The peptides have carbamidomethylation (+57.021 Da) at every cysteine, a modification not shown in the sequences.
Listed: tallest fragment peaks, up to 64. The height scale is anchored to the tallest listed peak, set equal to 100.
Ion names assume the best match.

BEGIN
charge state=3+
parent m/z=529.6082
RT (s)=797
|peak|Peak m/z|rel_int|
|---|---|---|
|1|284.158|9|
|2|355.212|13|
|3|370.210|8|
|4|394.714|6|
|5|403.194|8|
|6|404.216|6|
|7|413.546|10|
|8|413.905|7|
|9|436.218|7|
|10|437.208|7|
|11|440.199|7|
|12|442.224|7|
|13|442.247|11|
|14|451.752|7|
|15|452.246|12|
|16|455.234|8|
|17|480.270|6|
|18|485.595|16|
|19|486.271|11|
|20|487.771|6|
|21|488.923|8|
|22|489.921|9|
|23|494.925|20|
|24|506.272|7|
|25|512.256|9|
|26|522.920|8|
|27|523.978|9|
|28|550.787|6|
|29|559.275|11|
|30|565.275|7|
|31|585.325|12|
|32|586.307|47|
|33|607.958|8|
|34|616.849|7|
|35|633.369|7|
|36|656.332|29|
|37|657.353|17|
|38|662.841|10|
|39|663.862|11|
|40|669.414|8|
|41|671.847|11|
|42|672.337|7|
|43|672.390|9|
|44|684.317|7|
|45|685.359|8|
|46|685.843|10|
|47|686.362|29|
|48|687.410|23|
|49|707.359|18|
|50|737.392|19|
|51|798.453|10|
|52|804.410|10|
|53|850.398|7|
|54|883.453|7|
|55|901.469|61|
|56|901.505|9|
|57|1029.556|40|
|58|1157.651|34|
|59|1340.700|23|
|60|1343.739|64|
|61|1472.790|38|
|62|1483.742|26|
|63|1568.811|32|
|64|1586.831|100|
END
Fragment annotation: {"precursor": 1586.831, "y12": 1343.739, "y9": 901.469, "y6": 586.307, "y10": 1029.556, "y13": 1472.790, "y11": 1157.651, "b5": 686.362, "y3": 355.212, "y12-17^2": 663.862, "y4": 442.247, "y8": 804.410, "y5-17": 512.256, "y9-18^2": 442.224, "y9-18": 883.453, "y10-18^2": 506.272}
Interpretation: NEWKKPFAGSSHAK [0.99]
Formula: C72H107N21O20 | Share of listed intensity explained: 48% | Backbone bonds with an ion: 9 of 13 | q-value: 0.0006 | Protein match: Small ribosomal subunit protein uS12y (RPS23B, P49201) | Residues: 34-47 | Taxon: Arabidopsis thaliana | Observed mass: 1585.803 Da | Peptide ends: one end was not made by the enzyme

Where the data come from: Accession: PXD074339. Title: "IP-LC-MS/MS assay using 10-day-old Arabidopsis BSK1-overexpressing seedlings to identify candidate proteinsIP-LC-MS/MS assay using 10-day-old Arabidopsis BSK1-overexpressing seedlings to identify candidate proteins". This sample is of Arabidopsis thaliana origin. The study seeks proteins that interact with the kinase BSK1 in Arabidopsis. Proteins were cut into peptides with trypsin. Fragmentation: CID; instrument: timsTOF Pro.